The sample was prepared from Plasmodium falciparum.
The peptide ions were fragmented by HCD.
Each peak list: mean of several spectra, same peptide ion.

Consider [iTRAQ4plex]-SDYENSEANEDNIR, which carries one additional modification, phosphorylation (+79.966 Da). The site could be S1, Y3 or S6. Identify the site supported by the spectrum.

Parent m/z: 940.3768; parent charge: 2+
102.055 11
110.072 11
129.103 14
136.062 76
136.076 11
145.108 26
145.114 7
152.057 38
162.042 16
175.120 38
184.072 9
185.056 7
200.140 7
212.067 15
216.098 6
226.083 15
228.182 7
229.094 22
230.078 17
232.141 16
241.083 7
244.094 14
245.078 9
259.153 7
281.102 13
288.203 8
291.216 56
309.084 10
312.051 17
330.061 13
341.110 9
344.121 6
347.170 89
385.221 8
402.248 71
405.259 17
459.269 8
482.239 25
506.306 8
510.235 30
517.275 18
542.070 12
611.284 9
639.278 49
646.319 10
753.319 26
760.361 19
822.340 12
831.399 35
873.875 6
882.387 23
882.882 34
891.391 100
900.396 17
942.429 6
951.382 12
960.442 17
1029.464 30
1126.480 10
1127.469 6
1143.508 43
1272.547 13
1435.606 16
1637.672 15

The modification is located at S6, i.e. [iTRAQ4plex]-SDYENS[Phospho]EANEDNIR. Putting the modification on S6 matches b3 at 510.235, b4 at 639.278 and b5 at 753.319; putting it on Y3 does not. b2 at 347.170, b3 at 510.235 and b4 at 639.278 can be matched with the modification on S6, but not with it on S1.

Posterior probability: 99%
Annotated peaks: immonium E at 102.055, immonium Y at 136.076, cleaved tag at 145.108, y1 at 175.120, EN-CO internal at 216.098, EN-H2O internal at 226.083, DN internal at 230.078, b1 at 232.141, EN internal at 244.094, ED internal at 245.078, y2 at 288.203, b2 at 347.170, y3-NH3 at 385.221, y3 at 402.248, a3 at 482.239, b3 at 510.235, y4 at 517.275, a4 at 611.284, b4 at 639.278, y5 at 646.319, b5 at 753.319, y6 at 760.361, b6-H3PO4 at 822.340, y7 at 831.399, p-H3PO4^2 at 891.391, y8-H2O at 942.429, b7-H3PO4 at 951.382, y8 at 960.442, y9-H3PO4 at 1029.464, y10-H3PO4 at 1143.508, y11-H3PO4 at 1272.547, y12-H3PO4 at 1435.606